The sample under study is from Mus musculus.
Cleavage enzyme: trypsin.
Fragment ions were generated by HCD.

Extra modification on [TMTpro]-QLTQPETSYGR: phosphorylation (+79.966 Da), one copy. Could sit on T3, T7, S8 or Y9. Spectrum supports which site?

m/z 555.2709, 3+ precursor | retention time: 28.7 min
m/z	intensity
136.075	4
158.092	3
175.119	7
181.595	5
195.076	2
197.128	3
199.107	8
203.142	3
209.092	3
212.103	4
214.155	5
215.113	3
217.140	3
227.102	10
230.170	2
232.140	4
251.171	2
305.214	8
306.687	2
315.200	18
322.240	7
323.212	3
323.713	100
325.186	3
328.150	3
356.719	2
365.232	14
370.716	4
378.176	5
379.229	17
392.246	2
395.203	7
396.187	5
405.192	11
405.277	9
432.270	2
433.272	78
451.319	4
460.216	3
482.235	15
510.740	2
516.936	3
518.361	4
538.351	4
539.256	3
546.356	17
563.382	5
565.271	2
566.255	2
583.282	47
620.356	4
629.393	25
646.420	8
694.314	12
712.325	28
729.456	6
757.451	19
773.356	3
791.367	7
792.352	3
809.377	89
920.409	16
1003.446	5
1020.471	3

Site = T3; peptide = [TMTpro]-QLT[Phospho]QPETSYGR. y5 at 583.282, y6 at 712.325 and y7 at 809.377: consistent with T3, not with T7. y5 at 583.282, y6 at 712.325 and y7 at 809.377: consistent with T3, not with S8. y5 at 583.282, y6 at 712.325 and y7 at 809.377 will fit T3 but will not fit Y9.

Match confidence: 99%
Fragment matches:
175.119,y1 +R
232.140,y2 +G
395.203,y3 +Y
482.235,y4 +S
583.282,y5 +T
712.325,y6 +E
809.377,y7 +P
405.192,y7(2+)
433.272,b1 +[TMTpro]-Q
546.356,b2 +L
158.092,y1-NH3
215.113,y2-NH3
378.176,y3-NH3
565.271,y5-H2O
566.255,y5-NH3
694.314,y6-H2O
791.367,y7-H2O
792.352,y7-NH3
396.187,y7-H2O(2+)
920.409,y8-NH3
460.216,y8-H2O(2+)
1020.471,y9-H3PO4
510.740,y9-H3PO4(2+)
629.393,b3-H3PO4
757.451,b4-H3PO4
405.277,a1
518.361,a2
199.107,int PE-CO
209.092,int PE-H2O
227.102,int PE
328.150,int PET
136.075,imm(Y)
305.214,cleaved tag